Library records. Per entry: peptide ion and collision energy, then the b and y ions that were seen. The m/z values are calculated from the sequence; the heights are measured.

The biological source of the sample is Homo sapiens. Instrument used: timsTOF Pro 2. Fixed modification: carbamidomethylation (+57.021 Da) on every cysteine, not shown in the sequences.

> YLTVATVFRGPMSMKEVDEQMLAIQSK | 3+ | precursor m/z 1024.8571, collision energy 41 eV
-----
362.203 <564> y3,
378.202 <623> b3,
475.287 <353> y4,
546.325 <388> y5,
603.338 <376> b11++,
790.449 <552> y7,
918.508 <999> y8,
955.997 <353> b17++,
1011.489 <306> y18++,
1013.510 <317> b18++,
1047.550 <552> y9,
1078.032 <846> b19++,
1162.577 <118> y10,
1163.074 <376> y20++,
1212.608 <247> y21++,
1261.646 <247> y11,
1264.123 <129> b22++,
1298.650 <411> y23++,
1299.642 <505> b23++,
1348.184 <282> y24++,
1356.184 <118> b24++,
1390.688 <247> y12,
1398.708 <141> y25++,
1420.213 <247> b25++,
1554.781 <129> b14
-----

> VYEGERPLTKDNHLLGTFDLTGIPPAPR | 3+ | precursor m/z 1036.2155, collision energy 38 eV
-----
537.314 <999> y5,
578.246 <370> b5,
808.468 <301> y8,
883.465 <835> b15++,
1036.579 <602> y10,
1285.666 <931> b23++,
1341.716 <479> y13,
1358.232 <835> y25++,
1454.800 <356> y14
-----

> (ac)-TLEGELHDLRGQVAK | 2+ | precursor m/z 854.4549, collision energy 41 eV
-----
502.298 <349> y5,
658.399 <999> y6,
771.484 <650> y7,
886.510 <523> y8,
1023.569 <174> y9,
1136.653 <745> y10,
1265.696 <365> y11,
1322.718 <571> y12,
1564.844 <159> y14
-----